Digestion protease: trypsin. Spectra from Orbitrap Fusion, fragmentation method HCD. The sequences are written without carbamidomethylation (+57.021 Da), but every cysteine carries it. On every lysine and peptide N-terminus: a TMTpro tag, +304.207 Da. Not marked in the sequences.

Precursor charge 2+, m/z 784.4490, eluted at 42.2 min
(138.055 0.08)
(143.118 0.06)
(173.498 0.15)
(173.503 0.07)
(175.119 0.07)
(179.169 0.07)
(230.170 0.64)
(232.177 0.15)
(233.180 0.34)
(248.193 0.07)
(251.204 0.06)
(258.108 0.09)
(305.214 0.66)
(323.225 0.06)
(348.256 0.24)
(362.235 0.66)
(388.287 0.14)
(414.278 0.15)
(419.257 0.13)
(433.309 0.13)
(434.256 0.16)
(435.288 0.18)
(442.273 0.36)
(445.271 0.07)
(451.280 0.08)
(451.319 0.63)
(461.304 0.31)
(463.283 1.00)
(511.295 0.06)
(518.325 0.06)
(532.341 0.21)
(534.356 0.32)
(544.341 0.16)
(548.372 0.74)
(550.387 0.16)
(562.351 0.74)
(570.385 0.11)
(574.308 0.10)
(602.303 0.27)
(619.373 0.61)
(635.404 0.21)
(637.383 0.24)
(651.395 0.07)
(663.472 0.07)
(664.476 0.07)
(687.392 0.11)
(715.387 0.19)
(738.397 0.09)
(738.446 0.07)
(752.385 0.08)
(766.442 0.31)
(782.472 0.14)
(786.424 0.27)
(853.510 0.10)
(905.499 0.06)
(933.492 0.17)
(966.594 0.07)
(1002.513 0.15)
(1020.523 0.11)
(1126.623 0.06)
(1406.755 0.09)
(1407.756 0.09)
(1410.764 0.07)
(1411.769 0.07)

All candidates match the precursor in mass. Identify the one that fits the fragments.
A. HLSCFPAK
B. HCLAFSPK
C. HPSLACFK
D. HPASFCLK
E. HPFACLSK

(B)
Matched ions (b and y): 3 for A, 13 for B, 3 for C, 3 for D and 3 for E.

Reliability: 0.99
Fragment assignments: 305.214 tag ion | 414.278 a1 | 433.309 y1-H2O | 442.273 b1 | 451.319 y1 | 548.372 y2 | 574.308 a2 | 602.303 b2 | 635.404 y3 | 687.392 a3 | 715.387 b3 | 782.472 y4 | 786.424 b4 | 853.510 y5 | 905.499 a5 | 933.492 b5 | 966.594 y6 | 1002.513 b6-H2O | 1020.523 b6 | 1126.623 y7